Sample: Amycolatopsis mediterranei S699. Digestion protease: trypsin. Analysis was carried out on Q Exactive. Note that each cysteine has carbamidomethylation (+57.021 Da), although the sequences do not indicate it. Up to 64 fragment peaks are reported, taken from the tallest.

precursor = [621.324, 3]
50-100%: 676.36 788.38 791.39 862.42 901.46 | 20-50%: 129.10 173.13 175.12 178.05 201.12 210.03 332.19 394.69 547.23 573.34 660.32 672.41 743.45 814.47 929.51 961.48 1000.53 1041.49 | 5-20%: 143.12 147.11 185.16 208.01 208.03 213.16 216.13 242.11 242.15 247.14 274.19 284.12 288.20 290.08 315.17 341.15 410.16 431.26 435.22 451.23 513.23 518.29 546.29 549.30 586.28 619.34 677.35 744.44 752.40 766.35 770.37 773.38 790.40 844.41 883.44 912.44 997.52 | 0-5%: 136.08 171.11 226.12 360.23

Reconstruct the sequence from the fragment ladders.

Precursor record: m/z 621.324 | charge 3+ | neutral mass 1860.950 Da.

y series, read from the C-terminus, starting from water plus a proton (19.018):
y1 147.11: +128.09 = K
y3 332.19: +185.08 = possibly A + N, or G + Q (order not shown)
y4 431.26: +99.07 = V
y5 518.29: +87.03 = S
y6 619.34: +101.05 = T
y7 676.36: +57.02 = G
y8 791.39: +115.03 = D
y9 862.42: +71.03 = A
y10 961.48: +99.06 = V
Going from the last y ion to the whole peptide (MH+): 900.48 = a gap, left open

The b-ion series, read from the N-terminus, with a start of 1.007 (one proton):
b2 216.13: +215.12 = possibly K + S (order not shown)
b(n) 547.23: +331.10 = a gap, left open
b(n) 660.32: +113.09 = L/I
b(n) 788.38: +128.06 = Q
b(n) 901.46: +113.08 = L/I
b(n) 1000.53: +99.07 = V

What the steps support is {215.12}{331.10}LQLVADGTSV{185.08}K; they leave the rest open. L stands for leucine or isoleucine, which have the same mass.

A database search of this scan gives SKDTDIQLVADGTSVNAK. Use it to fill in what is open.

The gap of 215.12 is SK, calculated 215.127.
The gap of 331.10 is DTD, calculated 331.102.
The gap of 185.08 is NA, calculated 185.080.
The peptide's calculated mass is 1860.943 Da.

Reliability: very high, 99%
Matched peaks: 147.11 y1; 332.19 y3; 431.26 y4; 518.29 y5; 619.34 y6; 676.36 y7; 791.39 y8; 862.42 y9; 961.48 y10; 216.13 b2; 547.23 b5; 660.32 b6; 788.38 b7; 394.69 b7++; 901.46 b8; 451.23 b8++; 1000.53 b9; 129.10 y1-H2O; 201.12 y2-NH3; 315.17 y3-NH3; 773.38 y8-H2O; 844.41 y9-H2O; 770.37 b7-H2O; 883.44 b8-H2O; 143.12 internal VA-CO; 171.11 internal VA; 185.16 internal LV-CO; 213.16 internal LV; 242.15 internal IQ